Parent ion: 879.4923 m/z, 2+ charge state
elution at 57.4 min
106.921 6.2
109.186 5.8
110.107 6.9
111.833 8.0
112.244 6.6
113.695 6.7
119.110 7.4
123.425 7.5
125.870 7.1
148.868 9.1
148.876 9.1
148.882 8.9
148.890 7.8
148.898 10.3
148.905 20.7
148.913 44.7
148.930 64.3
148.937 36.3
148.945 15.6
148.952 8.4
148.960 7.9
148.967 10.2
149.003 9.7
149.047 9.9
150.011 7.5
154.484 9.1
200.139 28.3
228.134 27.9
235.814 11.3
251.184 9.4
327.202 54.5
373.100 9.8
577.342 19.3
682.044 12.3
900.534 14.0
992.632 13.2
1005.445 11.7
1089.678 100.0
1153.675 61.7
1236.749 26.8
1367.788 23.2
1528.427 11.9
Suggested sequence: NLVMFPGVLM[Oxidation]PVLVGR
Confidence in the match: 90%
Alternative assignments: none in contention
Mods: oxidation on M10 | Theoretical neutral mass: 1756.9732 Da | Error: -1.8 ppm | Matched intensity: 45% | Bond coverage: 4 of 15 | Residues whose order the peaks leave open: N1-L2, M4-F5, P6-V8, L9-R16
Fragment annotation: 1089.678 = y(11)-CH4SO; 1153.675 = y(11); 327.202 = b(3); 200.139 = a(2); 228.134 = b(2); 1236.749 = y(12)-CH4SO; 1367.788 = y(13)-CH4SO; 577.342 = y(11)++; 900.534 = y(8)

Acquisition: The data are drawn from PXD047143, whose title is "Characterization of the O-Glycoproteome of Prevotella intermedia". The sample under study is from Prevotella intermedia ATCC 25611 = DSM 20706. Sample details: strain: ATCC 25611. The protease used was trypsin. Instrument used: Orbitrap Fusion Lumos.